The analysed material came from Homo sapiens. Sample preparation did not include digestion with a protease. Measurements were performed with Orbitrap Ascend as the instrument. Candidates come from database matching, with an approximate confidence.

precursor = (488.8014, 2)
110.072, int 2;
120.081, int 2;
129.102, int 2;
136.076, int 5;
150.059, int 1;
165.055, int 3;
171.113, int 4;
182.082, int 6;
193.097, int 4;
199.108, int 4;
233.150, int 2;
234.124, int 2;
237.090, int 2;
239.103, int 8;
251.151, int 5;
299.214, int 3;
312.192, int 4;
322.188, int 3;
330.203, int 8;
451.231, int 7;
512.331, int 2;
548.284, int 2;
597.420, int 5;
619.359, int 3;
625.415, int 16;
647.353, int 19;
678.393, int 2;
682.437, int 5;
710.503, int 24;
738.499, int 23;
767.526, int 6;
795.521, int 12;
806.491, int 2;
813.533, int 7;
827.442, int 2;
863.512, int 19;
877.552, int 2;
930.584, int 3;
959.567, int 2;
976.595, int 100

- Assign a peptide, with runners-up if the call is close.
  - IGKRGIIGY, 0.99

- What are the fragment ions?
  y1 (182.082); y2 (239.103); y6 (678.393); y7 (806.491); y8 (863.512); b2 (171.113); b5 (512.331); b6 (625.415); b7 (738.499); b8 (795.521); a6 (597.420); a7 (710.503); a8 (767.526); p (976.595); imm Y (136.076)
Probably co-isolated: LHAEPVPTL, 2+, precursor 488.78. Ions: y2 (233.150); b2 (251.151); b3 (322.188); y3 (330.203); b4 (451.231); b5 (548.284); b6 (647.353)